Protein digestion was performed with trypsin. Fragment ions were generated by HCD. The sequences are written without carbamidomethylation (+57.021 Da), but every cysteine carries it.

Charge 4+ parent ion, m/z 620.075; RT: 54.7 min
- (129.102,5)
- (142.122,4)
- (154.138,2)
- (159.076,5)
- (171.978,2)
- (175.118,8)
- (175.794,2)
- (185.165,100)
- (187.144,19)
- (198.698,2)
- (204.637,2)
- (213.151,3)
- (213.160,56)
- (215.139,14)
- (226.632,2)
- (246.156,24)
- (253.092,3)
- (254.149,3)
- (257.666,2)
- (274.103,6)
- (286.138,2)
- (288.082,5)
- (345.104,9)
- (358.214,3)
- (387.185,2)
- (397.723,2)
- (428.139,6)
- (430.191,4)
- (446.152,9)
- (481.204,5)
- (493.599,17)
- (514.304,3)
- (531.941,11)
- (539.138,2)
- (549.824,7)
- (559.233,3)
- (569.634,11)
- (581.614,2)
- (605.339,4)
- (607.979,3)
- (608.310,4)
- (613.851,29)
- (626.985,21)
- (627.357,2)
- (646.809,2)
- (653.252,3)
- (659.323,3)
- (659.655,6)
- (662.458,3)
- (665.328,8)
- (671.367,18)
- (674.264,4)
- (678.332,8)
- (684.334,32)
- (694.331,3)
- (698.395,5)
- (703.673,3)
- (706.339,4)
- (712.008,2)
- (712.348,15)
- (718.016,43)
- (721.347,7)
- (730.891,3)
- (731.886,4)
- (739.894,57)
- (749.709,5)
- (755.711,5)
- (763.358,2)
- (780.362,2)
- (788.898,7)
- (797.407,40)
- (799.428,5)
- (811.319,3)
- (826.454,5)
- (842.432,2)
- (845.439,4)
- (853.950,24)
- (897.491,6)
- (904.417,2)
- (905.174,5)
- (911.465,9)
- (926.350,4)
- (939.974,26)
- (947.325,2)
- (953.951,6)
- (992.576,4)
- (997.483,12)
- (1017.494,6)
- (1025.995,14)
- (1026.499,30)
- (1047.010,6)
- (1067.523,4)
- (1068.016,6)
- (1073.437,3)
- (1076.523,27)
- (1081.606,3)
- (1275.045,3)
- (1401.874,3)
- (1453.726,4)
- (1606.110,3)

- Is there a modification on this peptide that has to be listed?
  No.

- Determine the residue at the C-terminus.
  R, arginine.

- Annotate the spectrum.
  y1 (175.118) | y2 (246.156) | y6++ (358.214) | y9++ (514.304) | y10++ (549.824) | y11++ (613.851) | y12++ (671.367) | y13++ (739.894) | y13+++ (493.599) | y14++ (797.407) | y14+++ (531.941) | y15++ (853.950) | y15+++ (569.634) | y16++ (911.465) | y16+++ (607.979) | y17++ (939.974) | y17+++ (626.985) | y18++ (997.483) | y18+++ (665.328) | y19++ (1025.995) | y19+++ (684.334) | y20++ (1076.523) | y20+++ (718.016) | y21+++ (755.711) | b2 (213.160) | y5-NH3 (627.357) | y6-NH3 (698.395) | y7-NH3 (826.454) | y8-NH3 (897.491) | y10-NH3 (1081.606) | y11-NH3++ (605.339) | y13-H2O++ (730.891) | y14-NH3++ (788.898) | y15-NH3++ (845.439) | y20-H2O++ (1067.523) | y20-NH3++ (1068.016) | a2 (185.165) | int(TG) (159.076) | int(IT-CO) (187.144) | int(IT) (215.139) | int(DH) (253.092) | int(TGD) (274.103) | int(GDI) (286.138) | int(DGD) (288.082) | int(GDGD) (345.104) | int(ITGD) (387.185) | int(DIDH) (481.204) | y16+++ 13C (608.310) | y19++ 13C (1026.499)

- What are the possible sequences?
  IVITGDGDIDHDQALAQAIREAR, probability 99%

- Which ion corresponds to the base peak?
  The identity of the m/z 185.165 peak is a2: the first 2 residues (IV), charge 1+, minus CO.

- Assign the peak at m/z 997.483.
  m/z 997.483 = y18++; the last 18 residues (DGDIDHDQALAQAIREAR), charge 2+.